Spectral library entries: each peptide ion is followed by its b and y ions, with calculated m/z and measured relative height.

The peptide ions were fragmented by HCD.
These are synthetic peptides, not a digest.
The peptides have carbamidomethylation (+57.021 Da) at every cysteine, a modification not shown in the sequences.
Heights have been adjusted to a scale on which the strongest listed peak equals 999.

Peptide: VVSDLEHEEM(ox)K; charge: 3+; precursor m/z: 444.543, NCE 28
147.113 | 151 y1
199.144 | 114 b2
294.148 | 57 y2
345.150 | 17 y5^2
401.203 | 14 b4
409.671 | 13 y6^2
423.191 | 13 y3
466.213 | 105 y7^2
523.727 | 51 y8^2
552.233 | 31 y4
567.243 | 999 y9^2
616.777 | 290 y10^2
689.292 | 73 y5
818.335 | 37 y6
931.419 | 19 y7

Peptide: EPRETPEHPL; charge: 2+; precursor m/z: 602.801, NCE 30
229.155 | 999 y2
366.214 | 60 y3
488.728 | 309 b8^2
537.254 | 99 b9^2
538.280 | 733 y9^2
710.347 | 86 b6
839.389 | 346 b7
976.448 | 620 b8

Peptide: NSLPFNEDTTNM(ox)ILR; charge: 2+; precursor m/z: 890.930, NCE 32
175.119 | 199 y1
202.082 | 527 b2
288.203 | 116 y2
315.166 | 630 b3
401.287 | 78 y3
412.219 | 23 b4
548.323 | 55 y4
554.769 | 10 y9^2
611.790 | 23 y10^2
662.365 | 103 y5
685.324 | 34 y11^2
733.851 | 999 y12^2
763.413 | 144 y6
790.393 | 153 y13^2
802.373 | 14 b7
864.461 | 261 y7
979.488 | 333 y8
1108.530 | 234 y9
1222.573 | 428 y10
1233.538 | 20 b11
1369.642 | 176 y11
1466.694 | 935 y12

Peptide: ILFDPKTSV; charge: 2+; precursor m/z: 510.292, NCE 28
118.086 | 22 y1
205.118 | 24 y2
227.175 | 467 b2
266.160 | 12 y5^2
306.166 | 14 y3
374.244 | 14 b3
397.208 | 19 y7^2
434.261 | 33 y4
451.753 | 2 b8^2
453.750 | 23 y8^2
489.271 | 28 b4
531.314 | 999 y5
586.324 | 1 b5
646.341 | 129 y6
714.419 | 4 b6
793.409 | 470 y7
815.466 | 12 b7
902.498 | 15 b8
906.493 | 109 y8

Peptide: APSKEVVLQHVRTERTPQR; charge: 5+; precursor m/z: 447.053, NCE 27
169.097 | 50 b2
175.119 | 93 y1
256.129 | 5 b3
303.178 | 10 y2
329.193 | 22 y5^2
356.205 | 17 b7^2
381.551 | 16 y9^3
384.224 | 14 b4
400.230 | 10 y3
427.237 | 106 y10^3
469.924 | 333 y11^3
501.278 | 22 y4
507.618 | 999 y12^3
513.267 | 29 b5
540.641 | 398 y13^3
545.306 | 85 b10^2
573.664 | 142 y14^3
611.343 | 11 b16^3
612.335 | 86 b6
616.678 | 284 y15^3
640.353 | 15 y10^2
659.376 | 83 y16^3
688.387 | 97 y17^3
711.404 | 24 b7

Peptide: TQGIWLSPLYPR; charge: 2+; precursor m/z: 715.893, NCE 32
175.119 | 22 y1
230.114 | 529 b2
272.172 | 200 y2
287.135 | 673 b3
400.219 | 127 b4
435.235 | 43 y3
548.319 | 11 y4
586.298 | 54 b5
645.372 | 315 y5
699.382 | 29 b6
732.404 | 586 y6
786.414 | 13 b7
845.488 | 431 y7
1031.567 | 999 y8
1144.651 | 82 y9
1201.673 | 508 y10

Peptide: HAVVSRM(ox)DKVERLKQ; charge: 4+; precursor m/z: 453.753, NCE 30
147.076 | 910 y1
209.103 | 898 b2
272.682 | 88 y4^2
275.171 | 66 y2
308.172 | 186 b3
325.690 | 123 b6^2
380.538 | 97 b10^3
386.737 | 133 y6^2
407.240 | 93 b4
450.785 | 350 y7^2
456.721 | 252 b8^2
475.586 | 99 b12^3
502.280 | 162 y12^3
508.298 | 153 y8^2
513.280 | 43 b13^3
520.769 | 159 b9^2
535.303 | 999 y13^3
544.357 | 56 y4
555.979 | 919 b14^3
558.982 | 903 y14^3
673.399 | 346 y5
703.383 | 101 y11^2
752.917 | 275 y12^2
772.468 | 172 y6

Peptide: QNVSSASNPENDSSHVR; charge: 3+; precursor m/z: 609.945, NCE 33
175.119 | 188 y1
243.109 | 223 b2
274.187 | 105 y2
342.177 | 121 b3
411.246 | 74 y3
498.278 | 37 y4
520.741 | 999 y9^2
577.763 | 50 y10^2
585.310 | 323 y5
587.278 | 42 b6
621.279 | 106 y11^2
656.797 | 100 y12^2
700.337 | 360 y6
743.829 | 40 y14^2
788.353 | 47 b8
814.380 | 810 y7
943.423 | 234 y8
1040.476 | 949 y9
1154.518 | 94 y10
1241.551 | 45 y11